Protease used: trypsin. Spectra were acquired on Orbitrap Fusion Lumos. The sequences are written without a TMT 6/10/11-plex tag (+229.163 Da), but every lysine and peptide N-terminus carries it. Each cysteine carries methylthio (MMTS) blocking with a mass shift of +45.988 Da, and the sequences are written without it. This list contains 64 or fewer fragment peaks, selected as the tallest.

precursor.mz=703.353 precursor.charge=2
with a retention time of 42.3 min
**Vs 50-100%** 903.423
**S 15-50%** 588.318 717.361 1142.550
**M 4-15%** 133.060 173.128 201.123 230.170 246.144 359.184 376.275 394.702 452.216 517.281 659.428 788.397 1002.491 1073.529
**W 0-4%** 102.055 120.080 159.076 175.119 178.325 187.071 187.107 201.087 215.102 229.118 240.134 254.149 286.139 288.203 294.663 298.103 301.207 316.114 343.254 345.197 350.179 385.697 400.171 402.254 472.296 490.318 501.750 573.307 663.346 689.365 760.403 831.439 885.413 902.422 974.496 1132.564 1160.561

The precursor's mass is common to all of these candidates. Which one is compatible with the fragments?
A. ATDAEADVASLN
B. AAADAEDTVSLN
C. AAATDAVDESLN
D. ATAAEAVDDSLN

Answer: A
Tally of matched b and y ions: 12 for A, 5 for B, 5 for C and 6 for D.

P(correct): 99%
Assigned peaks: 133.06 -> y1, 246.14 -> y2, 301.21 -> b1, 402.25 -> b2, 517.28 -> b3, 588.32 -> b4, 717.36 -> b5, 788.40 -> b6, 903.42 -> b7, 1002.49 -> b8, 1073.53 -> b9, 1160.56 -> b10, 229.12 -> y2-NH3, 885.41 -> b7-H2O, 1142.55 -> b10-H2O, 689.37 -> a5, 760.40 -> a6, 974.50 -> a8, 1132.56 -> a10, 159.08 -> AS internal, 173.13 -> SL-CO internal, 187.07 -> DA internal, 187.11 -> DV-CO internal, 201.09 -> AE internal, 201.12 -> SL internal, 215.10 -> DV internal, 286.14 -> ADV internal, 298.10 -> DAE-H2O internal, 316.11 -> DAE internal, 102.06 -> Imm-E, 230.17 -> cleaved tag